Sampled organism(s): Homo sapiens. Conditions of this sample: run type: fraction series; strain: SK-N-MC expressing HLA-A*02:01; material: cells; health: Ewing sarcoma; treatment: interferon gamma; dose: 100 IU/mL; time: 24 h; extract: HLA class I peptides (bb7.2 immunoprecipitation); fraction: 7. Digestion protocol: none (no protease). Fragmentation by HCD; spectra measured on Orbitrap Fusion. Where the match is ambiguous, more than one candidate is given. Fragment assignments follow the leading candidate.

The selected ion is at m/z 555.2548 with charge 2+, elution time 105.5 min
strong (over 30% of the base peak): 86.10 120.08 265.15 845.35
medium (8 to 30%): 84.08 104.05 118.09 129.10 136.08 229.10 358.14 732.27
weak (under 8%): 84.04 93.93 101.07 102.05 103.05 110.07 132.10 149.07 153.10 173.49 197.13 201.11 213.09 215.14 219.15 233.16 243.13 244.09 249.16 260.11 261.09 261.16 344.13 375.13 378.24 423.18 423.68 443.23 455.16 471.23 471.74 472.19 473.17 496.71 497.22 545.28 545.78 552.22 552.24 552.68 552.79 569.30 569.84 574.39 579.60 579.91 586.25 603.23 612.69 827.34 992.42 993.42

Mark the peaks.
m/z 118.09: y1
m/z 265.15: y2
m/z 378.24: y3
m/z 260.11: b2
m/z 375.13: b3
m/z 472.19: b4
m/z 603.23: b5
m/z 732.27: b6
m/z 845.35: b7
m/z 992.42: b8
m/z 455.16: b4-NH3
m/z 827.34: b7-H2O
m/z 201.11: int PM-CO
m/z 213.09: int DP
m/z 215.14: int EI-CO
m/z 229.10: int PM
m/z 233.16: int IF-CO
m/z 243.13: int EI
m/z 244.09: int QD
m/z 261.09: int ME
m/z 261.16: int IF
m/z 344.13: int DPM
m/z 358.14: int PME
m/z 471.23: int PMEI
m/z 473.17: int DPME
m/z 84.04: Imm-E-H2O
m/z 86.10: Imm-L/I
m/z 101.07: Imm-Q
m/z 102.05: Imm-E
m/z 104.05: Imm-M
m/z 120.08: Imm-F
m/z 993.42: b8 isotope

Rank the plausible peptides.
MQDPMEIFV
How sure: 99%

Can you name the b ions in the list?
b2, b3, b4, b5, b6, b7 and b8.

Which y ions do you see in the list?
y1, y2 and y3.

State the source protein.
Spliceosome RNA helicase DDX39B (DDX39B, Q13838), residues 243 to 251.

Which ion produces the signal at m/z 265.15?
The ion at m/z 265.15 is y2, corresponding to the last 2 residues (FV), charge 1+.